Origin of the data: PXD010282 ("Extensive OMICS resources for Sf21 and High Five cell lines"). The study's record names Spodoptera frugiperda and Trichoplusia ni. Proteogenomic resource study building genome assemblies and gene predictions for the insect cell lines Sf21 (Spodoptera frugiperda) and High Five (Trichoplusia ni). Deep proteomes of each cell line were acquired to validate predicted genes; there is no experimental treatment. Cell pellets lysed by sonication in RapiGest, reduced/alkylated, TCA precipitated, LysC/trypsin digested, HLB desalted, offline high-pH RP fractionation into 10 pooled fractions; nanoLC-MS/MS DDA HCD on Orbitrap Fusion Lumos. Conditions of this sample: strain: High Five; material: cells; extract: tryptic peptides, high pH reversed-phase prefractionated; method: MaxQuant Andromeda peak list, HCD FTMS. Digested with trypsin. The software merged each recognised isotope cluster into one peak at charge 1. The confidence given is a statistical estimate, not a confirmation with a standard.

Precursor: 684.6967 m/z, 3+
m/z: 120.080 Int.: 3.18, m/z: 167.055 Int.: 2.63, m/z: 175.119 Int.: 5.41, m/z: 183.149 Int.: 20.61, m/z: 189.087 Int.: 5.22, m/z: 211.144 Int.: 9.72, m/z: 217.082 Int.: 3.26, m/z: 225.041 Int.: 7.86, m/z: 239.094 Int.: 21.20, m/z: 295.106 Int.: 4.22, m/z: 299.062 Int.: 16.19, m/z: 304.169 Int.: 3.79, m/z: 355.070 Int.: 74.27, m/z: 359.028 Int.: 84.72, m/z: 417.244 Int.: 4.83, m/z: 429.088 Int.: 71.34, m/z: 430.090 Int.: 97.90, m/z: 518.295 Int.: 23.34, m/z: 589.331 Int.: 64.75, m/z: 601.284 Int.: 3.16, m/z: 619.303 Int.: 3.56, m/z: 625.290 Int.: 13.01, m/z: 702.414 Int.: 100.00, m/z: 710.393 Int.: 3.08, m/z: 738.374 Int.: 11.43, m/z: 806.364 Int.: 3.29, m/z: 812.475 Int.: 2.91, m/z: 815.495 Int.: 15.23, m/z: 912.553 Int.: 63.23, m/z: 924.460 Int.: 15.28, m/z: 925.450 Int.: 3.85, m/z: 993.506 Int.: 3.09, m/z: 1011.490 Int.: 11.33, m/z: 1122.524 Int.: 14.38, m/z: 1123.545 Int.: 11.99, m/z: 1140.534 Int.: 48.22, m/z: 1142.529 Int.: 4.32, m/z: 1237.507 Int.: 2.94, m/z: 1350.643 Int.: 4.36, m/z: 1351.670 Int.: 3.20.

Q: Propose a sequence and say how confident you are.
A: DTTGIHLWSEPILATLER
Reliability: confident, 99%

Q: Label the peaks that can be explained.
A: 175.119 y1, 183.149 int. PI-CO, 189.087 a2, 211.144 int. PI, 217.082 b2, 417.244 y3, 518.295 y4, 589.331 y5, 619.303 b11 2+, 625.290 b6, 702.414 y6, 738.374 b7, 815.495 y7, 912.553 y8, 924.460 b8, 1011.490 b9, 1122.524 b10-H2O, 1140.534 b10

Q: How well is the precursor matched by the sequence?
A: Using the theoretical m/z of 684.6969, one obtains an error of -0.2 ppm.

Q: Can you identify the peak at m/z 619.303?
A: m/z 619.303 is b11 2+: the first 11 residues (DTTGIHLWSEP), charge 2+.

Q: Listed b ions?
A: b2, b6, b7, b8, b9, b10 and b11.

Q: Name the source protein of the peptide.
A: Atlastin-like isoform X1 (LOC113501762, A0A7E5WDP5, Trichoplusia ni), residues 103 to 120.